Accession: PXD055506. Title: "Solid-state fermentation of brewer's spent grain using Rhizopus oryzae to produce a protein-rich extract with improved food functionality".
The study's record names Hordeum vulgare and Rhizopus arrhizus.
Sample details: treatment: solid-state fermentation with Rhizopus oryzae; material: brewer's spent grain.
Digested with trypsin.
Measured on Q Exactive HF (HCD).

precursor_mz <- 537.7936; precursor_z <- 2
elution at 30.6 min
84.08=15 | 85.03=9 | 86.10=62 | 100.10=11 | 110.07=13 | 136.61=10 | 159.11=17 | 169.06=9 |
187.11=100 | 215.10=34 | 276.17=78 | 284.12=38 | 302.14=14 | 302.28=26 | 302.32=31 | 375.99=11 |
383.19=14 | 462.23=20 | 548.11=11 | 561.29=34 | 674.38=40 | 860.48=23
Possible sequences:
1. DVSVLVADTR, 99%
Formula: C45H79N13O17
Precursor error: +0.9 ppm
Explained intensity: 74%
Cleavages seen: 6 of 9
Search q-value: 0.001
Fragment assignments: imm. L/I = 86.10, a2 = 187.11, b2 = 215.10, y2 = 276.17, b3-H2O = 284.12, b3 = 302.14, b4-H2O = 383.19, y4 = 462.23, y5 = 561.29, y6 = 674.38, y8 = 860.48